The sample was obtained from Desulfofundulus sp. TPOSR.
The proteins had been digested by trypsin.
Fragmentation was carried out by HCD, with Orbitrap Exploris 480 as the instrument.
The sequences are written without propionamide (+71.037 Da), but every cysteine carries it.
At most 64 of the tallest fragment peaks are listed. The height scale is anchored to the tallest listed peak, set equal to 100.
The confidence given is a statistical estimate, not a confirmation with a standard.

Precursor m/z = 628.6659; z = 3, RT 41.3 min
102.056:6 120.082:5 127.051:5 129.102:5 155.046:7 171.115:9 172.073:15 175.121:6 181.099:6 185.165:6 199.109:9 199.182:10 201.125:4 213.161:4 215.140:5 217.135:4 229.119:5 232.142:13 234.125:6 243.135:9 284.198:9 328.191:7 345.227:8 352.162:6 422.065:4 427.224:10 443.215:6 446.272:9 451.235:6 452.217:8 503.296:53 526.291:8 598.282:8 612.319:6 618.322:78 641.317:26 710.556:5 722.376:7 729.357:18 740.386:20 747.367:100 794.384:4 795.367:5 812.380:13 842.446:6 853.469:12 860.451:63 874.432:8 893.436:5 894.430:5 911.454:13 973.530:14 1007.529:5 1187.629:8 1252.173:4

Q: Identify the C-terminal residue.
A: R, arginine.

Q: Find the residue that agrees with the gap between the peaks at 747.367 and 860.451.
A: The spacing of 113.084 matches leucine or isoleucine (L/I), whose residue mass is 113.084.

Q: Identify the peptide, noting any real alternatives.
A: GNPTVEVDVLLEDGTLGR [99%]

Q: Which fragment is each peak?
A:
- imm E, 102.056
- b2-NH3, 155.046
- int(LG), 171.115
- b2, 172.073
- y1, 175.121
- int(PT-H2O), 181.099
- int(VL-CO), 185.165
- int(PT), 199.109
- int(TV), 201.125
- int(VL), 213.161
- int(TL), 215.140
- int(VE), 229.119
- y2, 232.142
- int(LE), 243.135
- int(VEV), 328.191
- y3, 345.227
- b4-H2O, 352.162
- int(PTVE), 427.224
- int(VEVD), 443.215
- y4, 446.272
- b5-H2O, 451.235
- b5-NH3, 452.217
- y5, 503.296
- int(PTVEV), 526.291
- b6, 598.282
- y6, 618.322
- int(PTVEVD), 641.317
- y7-H2O, 729.357
- y7, 747.367
- b8-H2O, 794.384
- b8-NH3, 795.367
- b8, 812.380
- y8-H2O, 842.446
- y8, 860.451
- b9-H2O, 893.436
- b9-NH3, 894.430
- b9, 911.454
- y9, 973.530
- y11, 1187.629

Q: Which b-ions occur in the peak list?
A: b2, b6, b8 and b9.

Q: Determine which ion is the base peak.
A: The signal at m/z 747.367 is annotated y7: the last 7 residues (EDGTLGR), charge 1+.